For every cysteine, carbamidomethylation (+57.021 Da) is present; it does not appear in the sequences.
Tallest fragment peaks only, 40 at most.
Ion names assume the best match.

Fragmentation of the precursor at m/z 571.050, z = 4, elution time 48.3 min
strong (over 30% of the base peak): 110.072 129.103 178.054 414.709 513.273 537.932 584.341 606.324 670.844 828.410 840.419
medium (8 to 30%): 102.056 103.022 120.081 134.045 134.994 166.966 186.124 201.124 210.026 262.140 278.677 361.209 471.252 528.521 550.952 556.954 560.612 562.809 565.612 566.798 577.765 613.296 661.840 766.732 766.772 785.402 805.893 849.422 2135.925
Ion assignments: 134.045 is y1 +D, 262.140 is y2 +K, 361.209 is y3 +V, 613.296 is y5 +HD, 840.419 is y8 +GAV, 513.273 is y10++ +GK, 562.809 is y11++ +V, 606.324 is y12++ +S, 670.844 is y13++ +E, 849.422 is y16++ +EDL, 528.521 is y20++++, 584.341 is b6, 828.410 is b8 +ED, 414.709 is b8++, 471.252 is b9++ +L, 661.840 is y13-H2O++, 186.124 is internal GK, 102.056 is imm E, 110.072 is imm H
Ranked matches:
1. LGKDAVEDLESVGKGAVHDVKD: 99%
Elemental formula: C97H161N27O36
Theoretical neutral mass: 2280.1598 Da
Backbone bonds with an ion: 12 of 21
From protein: Dermcidin (DCD, P81605)
Location: 83-104
Species: Homo sapiens
Precursor neutral mass: 2280.171 Da

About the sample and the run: Source species: Homo sapiens. The sample: strain: U2OS; material: cells; method: Q Exactive HF; fraction: F3. MS/MS fragmentation: HCD.